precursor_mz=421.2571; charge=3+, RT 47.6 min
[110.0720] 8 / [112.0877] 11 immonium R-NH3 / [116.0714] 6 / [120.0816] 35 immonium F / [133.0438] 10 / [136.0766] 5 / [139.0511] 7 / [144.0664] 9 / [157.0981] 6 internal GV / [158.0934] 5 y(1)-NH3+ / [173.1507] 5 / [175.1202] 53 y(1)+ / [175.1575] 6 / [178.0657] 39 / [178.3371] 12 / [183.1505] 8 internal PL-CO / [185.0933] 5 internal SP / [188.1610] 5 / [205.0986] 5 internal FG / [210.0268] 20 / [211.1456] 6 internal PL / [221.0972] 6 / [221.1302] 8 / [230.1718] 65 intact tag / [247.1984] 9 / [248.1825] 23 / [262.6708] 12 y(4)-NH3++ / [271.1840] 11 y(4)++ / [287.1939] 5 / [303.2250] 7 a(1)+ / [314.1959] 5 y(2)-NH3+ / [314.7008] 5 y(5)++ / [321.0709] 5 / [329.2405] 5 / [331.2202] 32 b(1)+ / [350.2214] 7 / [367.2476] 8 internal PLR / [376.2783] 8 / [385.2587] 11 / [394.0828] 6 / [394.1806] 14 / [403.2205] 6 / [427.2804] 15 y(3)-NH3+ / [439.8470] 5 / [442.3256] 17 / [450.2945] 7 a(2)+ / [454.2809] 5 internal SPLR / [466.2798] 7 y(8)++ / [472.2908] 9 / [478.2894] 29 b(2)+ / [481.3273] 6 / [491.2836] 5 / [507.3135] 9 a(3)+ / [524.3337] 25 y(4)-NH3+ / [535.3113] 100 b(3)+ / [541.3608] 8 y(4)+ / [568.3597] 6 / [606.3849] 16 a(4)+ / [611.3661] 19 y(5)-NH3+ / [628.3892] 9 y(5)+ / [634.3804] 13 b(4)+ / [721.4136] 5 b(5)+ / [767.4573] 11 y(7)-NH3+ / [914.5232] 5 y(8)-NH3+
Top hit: (+229.16)-TFGVSPLRR
P(correct): 99%
Modifications: a TMT 6/10/11-plex tag on the N-terminus
Theoretical neutral mass: 1260.7505 Da
Explained intensity: 66%
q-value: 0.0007
Neutral mass: 1260.749 Da
Residues the ladder does not order: P6-R8

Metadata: The study's record names Homo sapiens and Rattus norvegicus. The protease used was trypsin. Mass spectrometer Orbitrap Fusion Lumos, fragmentation HCD.